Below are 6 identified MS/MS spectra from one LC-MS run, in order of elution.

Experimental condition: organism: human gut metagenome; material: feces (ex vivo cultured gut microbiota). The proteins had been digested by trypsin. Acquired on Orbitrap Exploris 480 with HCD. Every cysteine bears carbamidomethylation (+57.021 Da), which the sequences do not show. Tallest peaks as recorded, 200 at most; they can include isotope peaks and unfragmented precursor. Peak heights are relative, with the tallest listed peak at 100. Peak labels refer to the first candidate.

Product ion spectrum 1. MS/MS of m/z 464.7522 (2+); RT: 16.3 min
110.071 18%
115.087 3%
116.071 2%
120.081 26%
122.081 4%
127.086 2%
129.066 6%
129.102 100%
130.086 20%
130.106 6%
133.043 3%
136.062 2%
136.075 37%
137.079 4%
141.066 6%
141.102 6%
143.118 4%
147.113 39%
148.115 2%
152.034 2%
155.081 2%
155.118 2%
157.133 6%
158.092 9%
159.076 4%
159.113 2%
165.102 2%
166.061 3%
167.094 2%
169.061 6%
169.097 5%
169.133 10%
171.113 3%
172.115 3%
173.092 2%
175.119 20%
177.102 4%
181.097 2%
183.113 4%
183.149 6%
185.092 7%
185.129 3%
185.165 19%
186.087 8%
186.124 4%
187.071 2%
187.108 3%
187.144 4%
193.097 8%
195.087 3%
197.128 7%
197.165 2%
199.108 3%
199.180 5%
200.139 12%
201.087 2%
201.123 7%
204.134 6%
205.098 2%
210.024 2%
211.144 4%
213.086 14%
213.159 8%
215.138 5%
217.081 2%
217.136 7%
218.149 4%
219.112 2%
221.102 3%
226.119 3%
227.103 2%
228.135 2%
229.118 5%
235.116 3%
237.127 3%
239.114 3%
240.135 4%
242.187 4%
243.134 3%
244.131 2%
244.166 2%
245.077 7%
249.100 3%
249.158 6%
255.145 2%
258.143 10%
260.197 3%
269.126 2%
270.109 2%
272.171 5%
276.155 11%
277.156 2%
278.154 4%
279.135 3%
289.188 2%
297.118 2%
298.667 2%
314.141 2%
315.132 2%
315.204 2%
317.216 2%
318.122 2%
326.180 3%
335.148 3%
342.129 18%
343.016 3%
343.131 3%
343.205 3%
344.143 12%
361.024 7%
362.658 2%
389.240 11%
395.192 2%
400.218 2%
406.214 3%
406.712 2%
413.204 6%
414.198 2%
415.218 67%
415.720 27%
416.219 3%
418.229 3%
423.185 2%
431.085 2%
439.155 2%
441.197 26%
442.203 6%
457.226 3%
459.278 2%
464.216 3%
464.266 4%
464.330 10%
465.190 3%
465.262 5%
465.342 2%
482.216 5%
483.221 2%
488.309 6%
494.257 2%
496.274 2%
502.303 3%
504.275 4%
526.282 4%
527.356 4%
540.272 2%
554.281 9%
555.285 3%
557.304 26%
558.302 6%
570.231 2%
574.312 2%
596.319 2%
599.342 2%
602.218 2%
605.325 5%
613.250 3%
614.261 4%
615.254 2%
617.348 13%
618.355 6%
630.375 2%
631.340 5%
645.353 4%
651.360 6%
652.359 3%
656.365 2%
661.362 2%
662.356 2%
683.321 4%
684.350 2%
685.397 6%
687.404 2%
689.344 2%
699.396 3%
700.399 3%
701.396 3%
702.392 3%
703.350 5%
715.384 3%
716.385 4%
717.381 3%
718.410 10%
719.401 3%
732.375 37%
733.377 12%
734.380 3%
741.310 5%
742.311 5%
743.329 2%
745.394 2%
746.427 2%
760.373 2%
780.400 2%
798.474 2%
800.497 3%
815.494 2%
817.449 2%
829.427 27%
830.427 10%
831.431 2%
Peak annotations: 129.10 -> y1-H2O | 415.22 -> y7^2 | 147.11 -> y1 | 732.38 -> y6 | 829.43 -> y7 | 415.72 -> y7^2+i | 441.20 -> b4 | 130.09 -> y1-NH3 | 342.13 -> int(PDE) | 617.35 -> y5 | 733.38 -> y6+i | 344.14 -> int(DEV) | 389.24 -> y3 | 276.16 -> y2 | 169.13 -> a2 | 830.43 -> y7+i | 258.14 -> y2-H2O | 554.28 -> int(PDEVI) | 197.13 -> b2 | 488.31 -> y4 | 413.20 -> a4 | 130.11 -> y1-H2O+i | 618.36 -> y5+i | 442.20 -> b4+i | 683.32 -> int(PDEVIE) | 457.23 -> int(DEVI) | 416.22 -> y7^2+2i | 343.13 -> int(PDE)+i | 406.21 -> y7-H2O^2 | 555.29 -> int(PDEVI)+i | 734.38 -> y6+2i | 831.43 -> y7+2i | 277.16 -> y2+i | 599.34 -> y5-H2O | 148.12 -> y1+i | 423.19 -> b4-H2O | 406.71 -> y7-H2O^2+i
Possible peptides:
1. VPDEVIEK (confidence 99%)
Mods: none; Error: -1.6 ppm

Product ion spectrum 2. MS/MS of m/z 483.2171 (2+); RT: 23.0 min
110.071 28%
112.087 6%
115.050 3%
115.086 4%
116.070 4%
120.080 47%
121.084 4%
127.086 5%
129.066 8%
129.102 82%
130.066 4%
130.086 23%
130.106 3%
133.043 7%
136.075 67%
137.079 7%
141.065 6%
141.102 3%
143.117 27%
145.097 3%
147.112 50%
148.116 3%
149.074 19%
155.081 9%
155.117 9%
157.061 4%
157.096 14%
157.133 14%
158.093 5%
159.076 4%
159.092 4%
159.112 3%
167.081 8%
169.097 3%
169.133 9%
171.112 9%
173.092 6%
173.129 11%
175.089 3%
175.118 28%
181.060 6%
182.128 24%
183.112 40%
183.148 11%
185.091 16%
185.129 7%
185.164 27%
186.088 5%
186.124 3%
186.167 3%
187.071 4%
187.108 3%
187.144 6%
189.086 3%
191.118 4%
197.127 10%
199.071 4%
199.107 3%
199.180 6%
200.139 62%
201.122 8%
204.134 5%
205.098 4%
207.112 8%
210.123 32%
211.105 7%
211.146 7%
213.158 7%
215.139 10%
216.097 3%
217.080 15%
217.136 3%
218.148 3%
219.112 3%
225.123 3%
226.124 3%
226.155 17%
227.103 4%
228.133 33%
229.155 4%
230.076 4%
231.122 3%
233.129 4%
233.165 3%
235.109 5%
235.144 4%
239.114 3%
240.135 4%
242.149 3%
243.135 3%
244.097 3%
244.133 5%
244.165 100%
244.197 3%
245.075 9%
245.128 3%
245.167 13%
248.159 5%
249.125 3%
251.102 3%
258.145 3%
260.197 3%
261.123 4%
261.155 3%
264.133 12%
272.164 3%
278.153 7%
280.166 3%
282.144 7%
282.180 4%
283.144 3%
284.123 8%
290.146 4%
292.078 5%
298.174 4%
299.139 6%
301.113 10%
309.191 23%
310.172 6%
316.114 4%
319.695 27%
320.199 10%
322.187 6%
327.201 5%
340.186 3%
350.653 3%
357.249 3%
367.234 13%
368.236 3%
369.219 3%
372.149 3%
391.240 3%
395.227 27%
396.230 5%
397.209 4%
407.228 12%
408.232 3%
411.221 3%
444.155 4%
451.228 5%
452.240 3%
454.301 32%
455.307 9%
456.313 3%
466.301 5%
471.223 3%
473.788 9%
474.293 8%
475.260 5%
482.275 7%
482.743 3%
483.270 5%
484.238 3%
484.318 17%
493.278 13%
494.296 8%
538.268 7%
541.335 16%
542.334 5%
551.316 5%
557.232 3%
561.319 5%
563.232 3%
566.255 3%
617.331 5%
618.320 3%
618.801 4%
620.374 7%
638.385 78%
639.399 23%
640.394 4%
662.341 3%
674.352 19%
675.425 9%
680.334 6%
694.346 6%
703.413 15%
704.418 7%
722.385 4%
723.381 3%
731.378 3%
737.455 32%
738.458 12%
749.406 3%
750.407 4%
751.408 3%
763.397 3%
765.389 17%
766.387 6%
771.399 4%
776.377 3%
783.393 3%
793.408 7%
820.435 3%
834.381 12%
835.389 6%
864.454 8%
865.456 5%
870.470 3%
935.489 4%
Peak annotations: 129.10 -> y1-H2O | 147.11 -> y1 | 130.09 -> y1-NH3 | 674.35 -> y6 | 834.38 -> y7 | 278.15 -> y2 | 133.04 -> immonium C(cam) | 835.39 -> y7+i | 617.33 -> y5 | 292.08 -> b2 | 261.12 -> y2-NH3 | 130.11 -> y1-H2O+i | 391.24 -> y3 | 148.12 -> y1+i
Possible peptides:
1. MCGPELMK (confidence 90%)
Mods: only the fixed ones; Error: +1.7 ppm

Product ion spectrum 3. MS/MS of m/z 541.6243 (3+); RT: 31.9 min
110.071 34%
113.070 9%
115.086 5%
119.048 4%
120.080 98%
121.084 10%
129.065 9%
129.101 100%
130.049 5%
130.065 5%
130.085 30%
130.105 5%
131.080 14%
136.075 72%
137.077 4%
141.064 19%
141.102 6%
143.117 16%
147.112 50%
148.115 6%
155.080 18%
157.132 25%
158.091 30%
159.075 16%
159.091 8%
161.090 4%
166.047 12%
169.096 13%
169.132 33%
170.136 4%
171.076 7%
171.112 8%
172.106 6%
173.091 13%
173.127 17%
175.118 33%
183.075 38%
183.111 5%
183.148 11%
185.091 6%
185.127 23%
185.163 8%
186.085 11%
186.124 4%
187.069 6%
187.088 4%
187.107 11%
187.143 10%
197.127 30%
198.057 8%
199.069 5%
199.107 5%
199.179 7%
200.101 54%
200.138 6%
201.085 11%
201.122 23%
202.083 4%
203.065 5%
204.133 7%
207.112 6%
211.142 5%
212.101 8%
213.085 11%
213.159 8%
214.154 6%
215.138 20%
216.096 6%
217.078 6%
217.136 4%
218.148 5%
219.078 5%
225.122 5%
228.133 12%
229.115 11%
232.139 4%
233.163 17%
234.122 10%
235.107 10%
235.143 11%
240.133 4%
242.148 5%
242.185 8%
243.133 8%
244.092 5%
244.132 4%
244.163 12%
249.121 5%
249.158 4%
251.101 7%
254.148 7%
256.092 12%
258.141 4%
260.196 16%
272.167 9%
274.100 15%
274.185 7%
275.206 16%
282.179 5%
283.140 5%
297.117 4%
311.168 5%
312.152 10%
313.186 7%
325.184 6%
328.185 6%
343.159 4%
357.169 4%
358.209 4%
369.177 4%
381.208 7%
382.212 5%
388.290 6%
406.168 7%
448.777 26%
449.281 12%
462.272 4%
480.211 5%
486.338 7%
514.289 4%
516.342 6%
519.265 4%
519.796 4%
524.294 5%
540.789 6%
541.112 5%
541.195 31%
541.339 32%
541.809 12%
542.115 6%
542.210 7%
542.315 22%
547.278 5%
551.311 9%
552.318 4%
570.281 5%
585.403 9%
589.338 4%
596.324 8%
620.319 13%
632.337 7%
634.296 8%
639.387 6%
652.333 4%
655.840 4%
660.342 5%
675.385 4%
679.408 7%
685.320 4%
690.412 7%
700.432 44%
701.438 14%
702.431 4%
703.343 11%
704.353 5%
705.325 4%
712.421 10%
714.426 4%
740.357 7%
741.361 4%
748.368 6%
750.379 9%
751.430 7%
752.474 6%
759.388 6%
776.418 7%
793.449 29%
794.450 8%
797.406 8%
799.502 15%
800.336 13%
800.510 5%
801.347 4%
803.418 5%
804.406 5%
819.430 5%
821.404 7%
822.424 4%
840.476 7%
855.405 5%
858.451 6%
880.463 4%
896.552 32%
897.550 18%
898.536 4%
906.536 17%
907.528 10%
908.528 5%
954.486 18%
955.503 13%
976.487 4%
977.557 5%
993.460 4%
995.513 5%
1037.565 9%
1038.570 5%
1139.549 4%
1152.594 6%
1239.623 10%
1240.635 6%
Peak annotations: 129.10 -> y1-H2O | 136.08 -> immonium Y | 200.10 -> b2 | 147.11 -> y1 | 183.08 -> b2-NH3 | 130.09 -> y1-NH3 | 793.45 -> y6 | 906.54 -> y7 | 275.21 -> y2 | 274.10 -> int(ASD) | 620.32 -> y10^2 | 256.09 -> int(ASD-H2O) | 1239.62 -> y10 | 1037.57 -> y8 | 794.45 -> y6+i | 406.17 -> int(NYQ) | 776.42 -> y13^2 | 679.41 -> y5 | 313.19 -> b3 | 516.34 -> y4 | 1240.64 -> y10+i | 172.11 -> a2 | 1152.59 -> y9 | 148.12 -> y1+i | 388.29 -> y3 | 1038.57 -> y8+i | 655.84 -> y11^2 | 137.08 -> immonium Y+i
Possible peptides:
1. AQLASDMLNYQIKK (confidence 99%)
Mods: none; Error: +0.8 ppm

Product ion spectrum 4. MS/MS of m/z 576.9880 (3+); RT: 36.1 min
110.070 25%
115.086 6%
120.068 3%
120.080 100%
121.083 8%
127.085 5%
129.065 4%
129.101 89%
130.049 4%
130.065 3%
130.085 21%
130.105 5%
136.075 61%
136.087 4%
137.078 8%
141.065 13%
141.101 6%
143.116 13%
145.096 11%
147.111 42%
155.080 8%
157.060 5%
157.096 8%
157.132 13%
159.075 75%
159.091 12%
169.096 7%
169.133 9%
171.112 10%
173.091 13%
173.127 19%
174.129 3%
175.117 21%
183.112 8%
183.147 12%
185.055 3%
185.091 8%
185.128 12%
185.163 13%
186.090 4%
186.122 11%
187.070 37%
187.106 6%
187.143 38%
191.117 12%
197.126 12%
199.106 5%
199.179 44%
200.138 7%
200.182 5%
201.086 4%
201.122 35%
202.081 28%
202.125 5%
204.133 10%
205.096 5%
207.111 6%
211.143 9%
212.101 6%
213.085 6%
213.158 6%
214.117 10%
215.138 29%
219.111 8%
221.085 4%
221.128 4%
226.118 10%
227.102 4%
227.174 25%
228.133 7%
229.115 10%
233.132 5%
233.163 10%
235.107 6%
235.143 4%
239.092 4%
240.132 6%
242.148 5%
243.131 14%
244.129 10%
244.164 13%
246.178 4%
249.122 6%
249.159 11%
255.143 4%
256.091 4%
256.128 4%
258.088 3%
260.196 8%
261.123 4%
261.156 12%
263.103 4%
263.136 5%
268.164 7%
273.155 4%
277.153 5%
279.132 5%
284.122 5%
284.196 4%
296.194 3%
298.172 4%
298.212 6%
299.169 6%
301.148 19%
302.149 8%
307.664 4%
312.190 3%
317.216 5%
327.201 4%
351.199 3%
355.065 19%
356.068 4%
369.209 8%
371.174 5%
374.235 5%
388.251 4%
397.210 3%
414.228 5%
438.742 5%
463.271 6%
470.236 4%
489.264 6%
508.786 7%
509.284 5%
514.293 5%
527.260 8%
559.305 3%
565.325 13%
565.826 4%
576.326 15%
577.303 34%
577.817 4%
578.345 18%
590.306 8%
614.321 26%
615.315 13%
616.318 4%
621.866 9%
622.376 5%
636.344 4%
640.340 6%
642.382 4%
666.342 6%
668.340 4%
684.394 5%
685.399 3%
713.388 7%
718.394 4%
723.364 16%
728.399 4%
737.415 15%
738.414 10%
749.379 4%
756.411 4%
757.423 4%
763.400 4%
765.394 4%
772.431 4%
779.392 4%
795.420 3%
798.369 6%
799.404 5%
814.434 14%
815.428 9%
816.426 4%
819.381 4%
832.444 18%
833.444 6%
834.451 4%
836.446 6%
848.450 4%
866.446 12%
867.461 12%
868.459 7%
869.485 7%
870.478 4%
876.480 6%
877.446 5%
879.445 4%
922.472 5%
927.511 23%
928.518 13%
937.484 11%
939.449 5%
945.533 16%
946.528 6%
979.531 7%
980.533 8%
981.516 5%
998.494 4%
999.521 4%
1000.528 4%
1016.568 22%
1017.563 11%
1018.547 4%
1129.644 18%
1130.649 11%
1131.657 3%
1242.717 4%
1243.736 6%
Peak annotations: 129.10 -> y1-H2O | 159.08 -> a2 | 147.11 -> y1 | 187.07 -> b2 | 927.51 -> y8-H2O | 1016.57 -> y9 | 130.09 -> y1-NH3 | 301.15 -> int(SNV) | 832.44 -> y7 | 1129.64 -> y10 | 945.53 -> y8 | 814.43 -> y7-H2O | 565.33 -> y10^2 | 928.52 -> y8-H2O+i | 261.16 -> y2 | 1017.56 -> y9+i | 1130.65 -> y10+i | 244.13 -> y2-NH3 | 621.87 -> y11^2 | 590.31 -> y5 | 302.15 -> int(SNV)+i | 508.79 -> y9^2 | 713.39 -> b7 | 298.21 -> int(ILA) | 299.17 -> int(AIN) | 833.44 -> y7+i | 946.53 -> y8+i | 489.26 -> y4 | 374.24 -> y3 | 509.28 -> y9^2+i | 414.23 -> int(SNVI) | 565.83 -> y10^2+i | 718.39 -> y6 | 1000.53 -> y9-NH3+i | 999.52 -> y9-NH3 | 1242.72 -> y11 | 834.45 -> y7+2i | 256.09 -> b3-H2O | 327.20 -> int(NVI) | 1131.66 -> y10+2i
Possible peptides:
1. DASNVILAINKTDLNK (confidence 99%)
Mods: none; Error: +0.2 ppm

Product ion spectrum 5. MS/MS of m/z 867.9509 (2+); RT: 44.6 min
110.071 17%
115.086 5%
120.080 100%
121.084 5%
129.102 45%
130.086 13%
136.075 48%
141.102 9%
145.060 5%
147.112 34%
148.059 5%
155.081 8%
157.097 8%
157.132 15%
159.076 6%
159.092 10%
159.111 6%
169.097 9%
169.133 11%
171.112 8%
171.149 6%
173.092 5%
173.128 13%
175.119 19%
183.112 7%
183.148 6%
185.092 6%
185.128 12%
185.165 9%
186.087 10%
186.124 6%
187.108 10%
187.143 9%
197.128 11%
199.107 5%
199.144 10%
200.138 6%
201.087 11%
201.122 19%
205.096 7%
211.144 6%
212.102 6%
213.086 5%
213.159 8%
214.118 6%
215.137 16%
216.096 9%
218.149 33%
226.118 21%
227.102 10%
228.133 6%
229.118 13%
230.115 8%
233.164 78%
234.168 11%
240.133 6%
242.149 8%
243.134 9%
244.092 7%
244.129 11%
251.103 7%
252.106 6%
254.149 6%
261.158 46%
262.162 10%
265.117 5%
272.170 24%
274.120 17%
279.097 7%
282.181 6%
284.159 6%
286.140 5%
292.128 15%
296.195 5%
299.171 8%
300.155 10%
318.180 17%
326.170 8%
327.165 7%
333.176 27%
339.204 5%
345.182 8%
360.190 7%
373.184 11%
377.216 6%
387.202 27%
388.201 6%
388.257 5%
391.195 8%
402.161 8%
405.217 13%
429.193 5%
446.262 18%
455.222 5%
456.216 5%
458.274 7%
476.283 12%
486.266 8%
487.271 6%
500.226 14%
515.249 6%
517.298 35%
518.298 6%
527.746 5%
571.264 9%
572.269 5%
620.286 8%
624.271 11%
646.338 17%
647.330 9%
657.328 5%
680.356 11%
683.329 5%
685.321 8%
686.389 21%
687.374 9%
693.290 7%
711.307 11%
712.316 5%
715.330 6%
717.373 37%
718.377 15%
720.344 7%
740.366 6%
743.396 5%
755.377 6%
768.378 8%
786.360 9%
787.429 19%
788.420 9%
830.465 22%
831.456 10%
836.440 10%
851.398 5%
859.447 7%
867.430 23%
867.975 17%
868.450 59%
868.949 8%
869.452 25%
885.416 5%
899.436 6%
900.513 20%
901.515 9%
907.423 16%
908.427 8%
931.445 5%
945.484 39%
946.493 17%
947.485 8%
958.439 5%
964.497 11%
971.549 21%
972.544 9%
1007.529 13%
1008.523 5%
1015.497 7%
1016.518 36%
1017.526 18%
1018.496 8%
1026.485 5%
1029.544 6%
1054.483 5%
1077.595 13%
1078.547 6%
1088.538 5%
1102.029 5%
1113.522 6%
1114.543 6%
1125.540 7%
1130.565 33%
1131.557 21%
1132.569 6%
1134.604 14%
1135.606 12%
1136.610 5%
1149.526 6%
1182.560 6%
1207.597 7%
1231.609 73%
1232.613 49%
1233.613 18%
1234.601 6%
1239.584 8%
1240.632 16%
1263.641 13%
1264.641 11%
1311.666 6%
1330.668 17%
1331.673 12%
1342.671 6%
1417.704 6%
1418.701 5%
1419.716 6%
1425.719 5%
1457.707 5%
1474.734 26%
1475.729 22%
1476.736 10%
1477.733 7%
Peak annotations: 120.08 -> immonium F | 233.16 -> a2 | 1231.61 -> y12 | 1232.61 -> y12+i | 261.16 -> b2 | 129.10 -> y1-H2O | 945.48 -> y9 | 717.37 -> y7 | 1016.52 -> y10 | 517.30 -> y5 | 147.11 -> y1 | 1130.57 -> y11 | 218.15 -> y2 | 333.18 -> y3 | 387.20 -> b4-H2O | 1474.73 -> y15 | 1475.73 -> y15+i | 830.47 -> y8 | 226.12 -> int(GSV-H2O) | 201.12 -> y2-NH3 | 1017.53 -> y10+i | 446.26 -> y4 | 1233.61 -> y12+2i | 646.34 -> y6 | 318.18 -> b3 | 946.49 -> y9+i | 1330.67 -> y13 | 274.12 -> int(FGS-H2O) | 718.38 -> y7+i | 157.13 -> int(IA-CO) | 292.13 -> int(FGS) | 130.09 -> y1-NH3 | 405.22 -> b4 | 229.12 -> int(DI) | 1331.67 -> y13+i | 185.13 -> int(IA) | 201.09 -> int(AE) | 244.13 -> int(GSV) | 234.17 -> a2+i | 187.11 -> int(SV) | 1476.74 -> y15+2i | 186.09 -> int(NA) | 300.16 -> int(ADI) | 262.16 -> b2+i | 169.10 -> int(SV-H2O) | 216.10 -> int(TN) | 486.27 -> b5-H2O | 402.16 -> int(TNAD) | 391.20 -> int(FGSV) | 1477.73 -> y15+3i | 205.10 -> int(FG) | 377.22 -> a4 | 200.14 -> y2-H2O | 518.30 -> y5+i | 388.20 -> b4-H2O+i | 159.11 -> int(SV-CO) | 1417.70 -> y14 | 1419.72 -> y14+2i | 1113.52 -> y11-NH3 | 657.33 -> y13-NH3^2 | 1457.71 -> y15-NH3 | 429.19 -> int(DIAE) | 145.06 -> int(GS) | 173.09 -> int(AE-CO) | 121.08 -> immonium F+i | 1418.70 -> y14+i
Possible peptides:
1. LFGSVTNADIAEAIDAK (confidence 99%)
Mods: none; Error: +2.1 ppm
Likely also present: NHDTGVSPVFAGGVEYAITPEIATR (3+, m/z 867.77): 175.12 -> y1 | 252.11 -> b2 | 624.27 -> b6 | 711.31 -> b7 | 787.43 -> y7 | 900.51 -> y8 | 907.42 -> b9 | 971.55 -> y9 | 1134.60 -> y10

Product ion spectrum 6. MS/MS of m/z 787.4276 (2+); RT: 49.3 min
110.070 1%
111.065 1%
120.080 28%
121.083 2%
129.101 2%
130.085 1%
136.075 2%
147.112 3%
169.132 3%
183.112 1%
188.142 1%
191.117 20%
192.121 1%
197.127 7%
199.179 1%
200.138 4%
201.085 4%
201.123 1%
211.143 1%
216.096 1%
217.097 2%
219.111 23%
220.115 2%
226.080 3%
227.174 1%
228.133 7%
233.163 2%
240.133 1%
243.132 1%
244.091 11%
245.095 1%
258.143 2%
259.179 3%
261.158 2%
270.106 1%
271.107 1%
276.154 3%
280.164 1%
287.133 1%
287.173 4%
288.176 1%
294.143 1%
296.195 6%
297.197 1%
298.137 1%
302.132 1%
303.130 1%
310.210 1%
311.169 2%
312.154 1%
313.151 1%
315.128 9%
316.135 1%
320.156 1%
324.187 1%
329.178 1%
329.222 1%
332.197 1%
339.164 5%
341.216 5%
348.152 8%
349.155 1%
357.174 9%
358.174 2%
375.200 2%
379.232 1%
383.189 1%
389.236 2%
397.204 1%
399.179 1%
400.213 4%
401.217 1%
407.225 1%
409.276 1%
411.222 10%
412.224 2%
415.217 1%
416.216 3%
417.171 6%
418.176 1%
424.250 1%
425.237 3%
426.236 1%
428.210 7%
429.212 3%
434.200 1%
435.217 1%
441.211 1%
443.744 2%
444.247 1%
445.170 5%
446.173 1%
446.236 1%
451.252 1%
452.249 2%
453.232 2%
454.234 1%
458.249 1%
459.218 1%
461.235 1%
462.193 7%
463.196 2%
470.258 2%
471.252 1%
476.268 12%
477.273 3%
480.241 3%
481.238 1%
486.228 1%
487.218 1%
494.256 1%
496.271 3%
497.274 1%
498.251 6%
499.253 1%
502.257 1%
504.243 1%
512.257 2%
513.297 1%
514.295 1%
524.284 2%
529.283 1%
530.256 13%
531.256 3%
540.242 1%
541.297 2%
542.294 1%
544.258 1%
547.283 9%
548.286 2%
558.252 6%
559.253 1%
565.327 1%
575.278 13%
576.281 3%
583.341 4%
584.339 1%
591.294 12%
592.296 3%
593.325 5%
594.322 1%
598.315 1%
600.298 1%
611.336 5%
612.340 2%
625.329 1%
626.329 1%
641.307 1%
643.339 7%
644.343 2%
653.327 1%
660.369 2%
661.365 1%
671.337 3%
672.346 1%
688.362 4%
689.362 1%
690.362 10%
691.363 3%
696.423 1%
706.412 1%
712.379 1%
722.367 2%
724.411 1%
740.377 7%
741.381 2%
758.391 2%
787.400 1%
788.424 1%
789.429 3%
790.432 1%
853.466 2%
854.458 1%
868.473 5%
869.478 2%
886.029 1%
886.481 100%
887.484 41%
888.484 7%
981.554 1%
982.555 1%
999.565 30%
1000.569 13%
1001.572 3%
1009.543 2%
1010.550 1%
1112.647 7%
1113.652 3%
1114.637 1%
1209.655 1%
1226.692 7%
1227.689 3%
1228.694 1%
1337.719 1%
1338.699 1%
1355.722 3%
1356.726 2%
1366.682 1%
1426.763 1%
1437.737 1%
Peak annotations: 886.48 -> y8 | 887.48 -> y8+i | 999.57 -> y9 | 120.08 -> immonium F | 219.11 -> b2 | 191.12 -> a2 | 1000.57 -> y9+i | 575.28 -> b5 | 476.27 -> y4 | 591.29 -> y5 | 244.09 -> int(EN) | 690.36 -> y6 | 411.22 -> int(PVVD) | 357.17 -> int(ENL) | 315.13 -> int(AEN) | 547.28 -> a5 | 348.15 -> b3 | 462.19 -> b4 | 1112.65 -> y10 | 428.21 -> int(AENL) | 1226.69 -> y11 | 888.48 -> y8+2i | 228.13 -> int(NL) | 197.13 -> int(PV) | 498.25 -> int(PVVDS) | 558.25 -> b5-NH3 | 296.20 -> int(PVV) | 445.17 -> b4-NH3 | 611.34 -> int(PVVDSL) | 868.47 -> y8-H2O | 339.16 -> int(ENL-H2O) | 341.22 -> int(NLL) | 201.09 -> int(AE) | 200.14 -> int(NL-CO) | 688.36 -> b6 | 1113.65 -> y10+i | 169.13 -> int(PV-CO) | 226.08 -> int(EN-H2O) | 1227.69 -> y11+i | 691.36 -> y6+i | 789.43 -> y7 | 576.28 -> b5+i | 147.11 -> y1 | 1001.57 -> y9+2i | 276.15 -> y2 | 671.34 -> b6-NH3 | 477.27 -> y4+i | 592.30 -> y5+i | 1355.72 -> y12 | 429.21 -> int(AENL)+i | 389.24 -> y3 | 129.10 -> y1-H2O | 358.17 -> int(ENL)+i | 220.12 -> b2+i | 548.29 -> a5+i | 443.74 -> y8^2 | 1356.73 -> y12+i | 470.26 -> int(ENLL) | 121.08 -> immonium F+i | 258.14 -> y2-H2O | 412.22 -> int(PVVD)+i | 869.48 -> y8-H2O+i | 463.20 -> b4+i | 612.34 -> int(PVVDSL)+i | 660.37 -> a6 | 672.35 -> b6-NH3+i | 216.10 -> int(EN-CO) | 192.12 -> a2+i | 499.25 -> int(PVVDS)+i | 559.25 -> b5-NH3+i | 981.55 -> y9-H2O | 130.09 -> y1-NH3 | 1338.70 -> y12-NH3 | 790.43 -> y7+i | 349.16 -> b3+i | 310.21 -> int(LPV) | 201.12 -> int(SL) | 302.13 -> int(VDS) | 227.17 -> int(LL) | 689.36 -> b6+i | 434.20 -> a4 | 446.17 -> b4-NH3+i | 444.25 -> y8^2+i | 409.28 -> int(LPVV) | 183.11 -> int(SL-H2O) | 211.14 -> int(LP) | 1337.72 -> y12-H2O | 243.13 -> int(LE) | 320.16 -> a3 | 245.10 -> int(EN)+i | 1426.76 -> y13 | 1228.69 -> y11+2i | 1209.66 -> y11-NH3 | 982.56 -> y9-H2O+i | 199.18 -> int(LL-CO) | 297.20 -> int(PVV)+i | 415.22 -> int(VDSL)
Possible peptides:
1. FAENLLPVVDSLEK (confidence 99%)
Mods: none; Error: +0.5 ppm